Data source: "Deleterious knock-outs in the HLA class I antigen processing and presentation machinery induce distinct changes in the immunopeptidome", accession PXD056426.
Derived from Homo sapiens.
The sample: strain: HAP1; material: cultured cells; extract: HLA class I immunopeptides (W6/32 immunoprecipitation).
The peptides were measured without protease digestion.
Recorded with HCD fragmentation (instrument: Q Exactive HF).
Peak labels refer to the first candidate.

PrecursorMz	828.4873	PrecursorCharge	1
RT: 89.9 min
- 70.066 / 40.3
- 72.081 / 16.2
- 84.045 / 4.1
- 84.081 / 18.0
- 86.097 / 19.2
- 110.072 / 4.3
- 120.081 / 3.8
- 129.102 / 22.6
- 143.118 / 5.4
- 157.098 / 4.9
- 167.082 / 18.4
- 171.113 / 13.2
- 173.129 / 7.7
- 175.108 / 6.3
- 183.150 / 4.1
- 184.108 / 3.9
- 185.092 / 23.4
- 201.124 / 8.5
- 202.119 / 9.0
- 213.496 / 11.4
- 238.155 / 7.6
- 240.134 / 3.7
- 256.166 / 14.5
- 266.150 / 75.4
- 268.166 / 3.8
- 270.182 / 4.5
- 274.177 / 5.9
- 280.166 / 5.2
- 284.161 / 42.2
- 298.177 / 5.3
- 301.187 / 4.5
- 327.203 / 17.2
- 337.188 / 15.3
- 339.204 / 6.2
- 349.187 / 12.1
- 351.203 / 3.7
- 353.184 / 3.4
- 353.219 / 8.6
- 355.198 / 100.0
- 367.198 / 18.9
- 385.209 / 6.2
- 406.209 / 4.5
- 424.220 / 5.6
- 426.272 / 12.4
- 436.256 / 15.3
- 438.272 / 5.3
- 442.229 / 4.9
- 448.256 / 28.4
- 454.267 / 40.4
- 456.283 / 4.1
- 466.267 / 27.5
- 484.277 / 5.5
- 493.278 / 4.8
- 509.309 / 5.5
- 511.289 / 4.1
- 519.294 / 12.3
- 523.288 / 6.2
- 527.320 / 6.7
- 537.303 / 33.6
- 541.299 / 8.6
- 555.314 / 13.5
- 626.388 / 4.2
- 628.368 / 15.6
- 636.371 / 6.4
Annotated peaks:
70.066 → imm P
72.081 → imm V
86.097 → imm L/I
157.098 → y2-H2O
173.129 → a2
175.108 → y2
201.124 → b2
256.166 → y3-H2O
266.150 → PSV-H2O internal
270.182 → a3
274.177 → y3
284.161 → PSV internal
298.177 → b3
327.203 → y4-H2O
355.198 → PSVA internal
367.198 → b4-H2O
385.209 → b4
454.267 → PSVAV internal
456.283 → a5
466.267 → b5-H2O
484.277 → b5
511.289 → PSVAVG internal
527.320 → a6
537.303 → b6-H2O
555.314 → b6
628.368 → y7
636.371 → b7-H2O
Interpretation: SLPSVAVGV
How sure: very high
Not ruled out: nothing close
Modifications: none
Elemental formula: C37H65N9O12
Calculated monoisotopic mass: 827.4753 Da
Protein: Polycystin-1 (PKD1, P98161)
Residues: 1125-1133
Protein's organism: Homo sapiens
Order not fixed by the main ion series: S1-L2, G8-V9